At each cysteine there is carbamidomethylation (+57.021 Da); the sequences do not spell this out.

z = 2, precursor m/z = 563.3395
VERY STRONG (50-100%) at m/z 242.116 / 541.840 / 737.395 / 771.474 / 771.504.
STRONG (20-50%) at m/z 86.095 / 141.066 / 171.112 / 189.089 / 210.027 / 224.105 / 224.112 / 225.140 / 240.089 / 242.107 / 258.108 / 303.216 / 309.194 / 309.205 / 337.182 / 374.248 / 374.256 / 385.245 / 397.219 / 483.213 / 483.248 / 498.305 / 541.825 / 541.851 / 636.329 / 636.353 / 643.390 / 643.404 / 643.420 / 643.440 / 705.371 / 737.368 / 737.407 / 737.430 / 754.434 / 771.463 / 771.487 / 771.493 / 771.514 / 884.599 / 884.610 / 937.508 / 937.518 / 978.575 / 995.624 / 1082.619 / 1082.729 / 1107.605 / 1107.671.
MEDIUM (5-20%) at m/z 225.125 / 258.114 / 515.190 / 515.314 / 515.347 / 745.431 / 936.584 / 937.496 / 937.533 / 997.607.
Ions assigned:
- imm. L/I, 86.095
- b1, 141.066
- b2-H2O, 224.105
- b2, 242.116
- y2, 303.216
- b3-H2O, 337.182
- b4, 483.248
- y5, 643.420
- y6, 771.487
Match: [Carbamyl]-PTIQQLVRK [favoured]
Precursor neutral mass: 1124.664 Da

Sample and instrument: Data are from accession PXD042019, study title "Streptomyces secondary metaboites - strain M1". This one is from Streptomyces globisporus. Proteins were cut into peptides with trypsin. Acquired on TripleTOF 5600.